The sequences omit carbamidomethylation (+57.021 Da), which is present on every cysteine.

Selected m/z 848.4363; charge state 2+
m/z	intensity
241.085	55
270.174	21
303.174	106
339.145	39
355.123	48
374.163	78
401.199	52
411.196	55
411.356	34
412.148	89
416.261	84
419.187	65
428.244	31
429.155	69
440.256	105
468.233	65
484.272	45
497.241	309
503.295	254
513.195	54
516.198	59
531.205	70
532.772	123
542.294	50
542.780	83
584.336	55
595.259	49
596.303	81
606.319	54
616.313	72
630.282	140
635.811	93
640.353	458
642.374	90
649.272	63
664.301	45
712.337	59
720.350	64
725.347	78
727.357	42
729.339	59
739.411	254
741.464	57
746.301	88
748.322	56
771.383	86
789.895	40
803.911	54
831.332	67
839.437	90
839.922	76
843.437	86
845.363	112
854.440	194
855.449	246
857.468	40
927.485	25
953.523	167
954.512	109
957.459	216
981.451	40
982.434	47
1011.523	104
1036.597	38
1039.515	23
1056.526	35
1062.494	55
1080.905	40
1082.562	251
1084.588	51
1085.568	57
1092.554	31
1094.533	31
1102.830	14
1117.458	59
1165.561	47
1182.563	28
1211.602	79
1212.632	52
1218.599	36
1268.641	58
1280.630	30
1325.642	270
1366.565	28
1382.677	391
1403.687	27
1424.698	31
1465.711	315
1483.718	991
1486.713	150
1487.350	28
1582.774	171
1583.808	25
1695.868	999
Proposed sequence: LVTGGGEEVDVHSLGAR
P(correct): 0.99
Also possible: none
Modified residues: none; Formula: C71H118N22O26; Calculated monoisotopic mass: 1694.8588 Da; Matched intensity: 57%; Backbone bonds with an ion: 14 of 16; Species: Homo sapiens; Precursor neutral mass: 1694.858 Da; Stretches of unproven order: G15-R17
Marked peaks: 1695.868 prec, 1483.718 y15, 640.353 y6, 1382.677 y14, 1465.711 y15-18, 1325.642 y13, 739.411 y7, 503.295 y5, 1082.562 y10, 957.459 b10, 854.440 y8, 1582.774 y16, 953.523 y9, 532.772 y10-18(2+), 303.174 y3, 839.437 prec-18(2+), 416.261 y4, 596.303 b7-18, 1211.602 y11, 725.347 b8-18, 839.922 prec-17(2+), 1268.641 y12, 1056.526 b11, 428.244 b5, 1280.630 b13

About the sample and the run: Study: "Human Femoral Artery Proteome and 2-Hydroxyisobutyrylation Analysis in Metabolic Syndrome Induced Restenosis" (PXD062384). Organism of origin: Homo sapiens. Proteins were subjected to digestion with trypsin. Measurements were performed with timsTOF Pro as the instrument. Fragment m/z values are singly charged equivalents where a charge could be assigned, and as recorded otherwise.